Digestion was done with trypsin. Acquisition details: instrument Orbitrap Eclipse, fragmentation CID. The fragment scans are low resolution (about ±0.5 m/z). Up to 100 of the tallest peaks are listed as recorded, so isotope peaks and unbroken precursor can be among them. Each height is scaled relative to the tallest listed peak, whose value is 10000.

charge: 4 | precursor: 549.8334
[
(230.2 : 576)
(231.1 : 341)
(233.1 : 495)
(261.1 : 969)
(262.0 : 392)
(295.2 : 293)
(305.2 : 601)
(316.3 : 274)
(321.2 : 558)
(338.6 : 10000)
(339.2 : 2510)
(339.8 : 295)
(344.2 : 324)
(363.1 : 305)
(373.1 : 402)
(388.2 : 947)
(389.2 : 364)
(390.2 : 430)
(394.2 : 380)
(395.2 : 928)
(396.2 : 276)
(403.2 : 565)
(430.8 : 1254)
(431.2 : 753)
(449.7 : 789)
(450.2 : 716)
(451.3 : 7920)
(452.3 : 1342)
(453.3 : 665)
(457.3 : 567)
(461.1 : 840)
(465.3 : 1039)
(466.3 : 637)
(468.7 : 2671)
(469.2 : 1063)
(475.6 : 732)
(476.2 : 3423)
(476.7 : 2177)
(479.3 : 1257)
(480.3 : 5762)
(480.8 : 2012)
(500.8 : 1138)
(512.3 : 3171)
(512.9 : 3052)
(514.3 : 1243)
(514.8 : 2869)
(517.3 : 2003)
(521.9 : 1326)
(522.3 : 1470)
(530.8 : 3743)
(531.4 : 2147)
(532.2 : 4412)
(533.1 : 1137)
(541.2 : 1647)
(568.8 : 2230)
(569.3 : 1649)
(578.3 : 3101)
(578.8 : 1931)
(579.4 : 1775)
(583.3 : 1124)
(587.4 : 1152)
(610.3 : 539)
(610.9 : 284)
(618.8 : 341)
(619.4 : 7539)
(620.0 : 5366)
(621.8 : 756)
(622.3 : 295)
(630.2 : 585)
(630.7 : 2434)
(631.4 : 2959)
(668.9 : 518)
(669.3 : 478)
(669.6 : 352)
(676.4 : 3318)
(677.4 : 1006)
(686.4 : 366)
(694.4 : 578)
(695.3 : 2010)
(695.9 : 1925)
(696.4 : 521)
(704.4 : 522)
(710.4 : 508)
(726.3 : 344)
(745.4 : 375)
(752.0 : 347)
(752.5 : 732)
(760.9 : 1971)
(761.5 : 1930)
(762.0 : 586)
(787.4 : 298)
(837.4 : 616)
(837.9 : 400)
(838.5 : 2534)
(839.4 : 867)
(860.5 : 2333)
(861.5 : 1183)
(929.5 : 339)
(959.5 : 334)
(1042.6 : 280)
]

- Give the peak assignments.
  338.6  y4++
395.2  y5++
451.3  y1
452.3  y1 M+1
480.3  b6++
512.3  y7++
517.3  b2
521.9  b7-H2O++
522.3  y2
530.8  b7++
568.8  y8++
578.3  b8-H2O++
579.4  y3
587.4  b8++
619.4  y9++
668.9  y10++
676.4  y4
677.4  y4 M+1
695.3  b10-H2O++
704.4  b10++
745.4  b4
760.9  b11++
838.5  b13++
860.5  b5
861.5  b5 M+1
959.5  b6
1042.6  b7-H2O

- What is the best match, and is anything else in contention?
  (tmtpro)-VILDDVTLSFLPGAK(tmtpro)
Match confidence: 99%